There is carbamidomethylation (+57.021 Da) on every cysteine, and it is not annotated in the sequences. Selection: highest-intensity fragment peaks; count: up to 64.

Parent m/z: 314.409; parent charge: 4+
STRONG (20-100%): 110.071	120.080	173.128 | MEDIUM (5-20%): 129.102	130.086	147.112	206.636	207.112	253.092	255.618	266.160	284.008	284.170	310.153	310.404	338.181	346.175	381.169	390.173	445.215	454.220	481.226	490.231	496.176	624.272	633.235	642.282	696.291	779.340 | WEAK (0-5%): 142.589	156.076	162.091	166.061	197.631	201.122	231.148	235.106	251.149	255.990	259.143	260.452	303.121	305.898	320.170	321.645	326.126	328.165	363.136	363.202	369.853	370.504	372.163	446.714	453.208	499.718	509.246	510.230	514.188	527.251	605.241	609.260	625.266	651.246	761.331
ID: KFSIHDQDHK (0.99)
Mods: none
Chemical formula: C55H83N17O17
Theoretical neutral mass: 1253.6153 Da
Matched intensity: 81%
Cleavages seen: 7 of 9
Precursor neutral mass: 1253.607 Da
Residues the ladder does not order: K1-F2, Q7-D8
Fragment assignments: immonium H 110.071; immonium F 120.080; y_1-H2O 129.102; y_1-NH3 130.086; y_2 2+ 142.589; y_1 147.112; int SI-CO 173.128; int SI 201.122; int FS-CO 207.112; int FS 235.106; int IH 251.149; int HD 253.092; y_4-NH3 2+ 255.618; b_2-NH3 259.143; y_6 3+ 260.452; y_2-H2O 266.160; y_2 284.170; parent-NH3 4+ 310.153; parent-NH3 4+ M+1 310.404; int SIH-H2O 320.170; y_5 2+ 321.645; int SIH 338.181; b_3-NH3 346.175; b_3 363.202; y_6-H2O 2+ 381.169; y_6 2+ 390.173; y_7 2+ 446.714; int SIHD 453.208; y_8-H2O 2+ 481.226; y_8 2+ 490.231; int HDQD 496.176; y_4-H2O 509.246; y_4-NH3 510.230; y_4 527.251; y_5-H2O 624.272; y_5 642.282; y_6-H2O 761.331; y_6 779.340

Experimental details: In terms of species, the sample is from Homo sapiens. Enzyme used for proteolysis: trypsin. Ion dissociation was performed by HCD.